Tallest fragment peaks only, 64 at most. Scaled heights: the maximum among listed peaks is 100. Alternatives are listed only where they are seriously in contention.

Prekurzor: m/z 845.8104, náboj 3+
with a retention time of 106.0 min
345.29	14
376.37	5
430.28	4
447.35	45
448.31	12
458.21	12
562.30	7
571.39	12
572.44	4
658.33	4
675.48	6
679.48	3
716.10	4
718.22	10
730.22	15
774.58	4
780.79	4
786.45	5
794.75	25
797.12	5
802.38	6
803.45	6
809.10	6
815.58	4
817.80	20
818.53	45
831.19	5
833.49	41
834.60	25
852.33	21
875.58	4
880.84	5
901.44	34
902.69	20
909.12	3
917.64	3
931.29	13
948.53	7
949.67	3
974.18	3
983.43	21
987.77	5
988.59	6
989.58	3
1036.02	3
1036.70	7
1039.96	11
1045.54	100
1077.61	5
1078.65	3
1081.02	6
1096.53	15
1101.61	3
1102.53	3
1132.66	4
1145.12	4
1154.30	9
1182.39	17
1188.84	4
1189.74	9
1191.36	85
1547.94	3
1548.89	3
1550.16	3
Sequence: [TMT6plex]-DLLSQDSLK[TMT6plex]EDGTLDAK[TMT6plex] (confidence 99%)
Molecular formula: C101[13C]12H190N23[15N]3O38
Precursor mass error: +1.8 ppm
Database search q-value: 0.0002
From protein: Eukaryotic translation initiation factor 3 subunit E (PAPYR_4895, A0ABQ8UM88)
Species: Paratrimastix pyriformis
Residues whose order the peaks leave open: S4-Q5, G12-T13
Fragment ions: y1 (376.37), y2 (447.35), y3 (562.30), y4 (675.48), y6 (833.49), y7 (948.53), y8 (1077.61), y9(2+) (718.22), y10 (1547.94), y10(2+) (774.58), y11(2+) (817.80), y12(2+) (875.58), y14(2+) (983.43), y15(2+) (1039.96), y16(2+) (1096.53), b1 (345.29), b2 (458.21), b3 (571.39), b5 (786.45), b6 (901.44), b7 (988.59), b8 (1101.61), b9(2+) (730.22), b10(2+) (794.75), b11(2+) (852.33), b13(2+) (931.29), b14(2+) (987.77), b15(2+) (1045.54), y6-18 (815.58), y11-18(2+) (809.10), y14-18(2+) (974.18), b15-18(2+) (1036.02), y2 M+1 (448.31), b3 M+1 (572.44), y6 M+1 (834.60), y7 M+1 (949.67), b7 M+1 (989.58), y8 M+1 (1078.65), b8 M+1 (1102.53), y10 M+1 (1548.89)

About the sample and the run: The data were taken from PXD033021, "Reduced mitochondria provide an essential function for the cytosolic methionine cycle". Sample organism: Paratrimastix pyriformis. Sample conditions: material: cells; tmt channels: differential centrifugation subcellular fractions (LOPIT). Digestion was done with trypsin. Run on Orbitrap Fusion, fragmented with CID. Expect fragment mass errors of up to 0.5 m/z.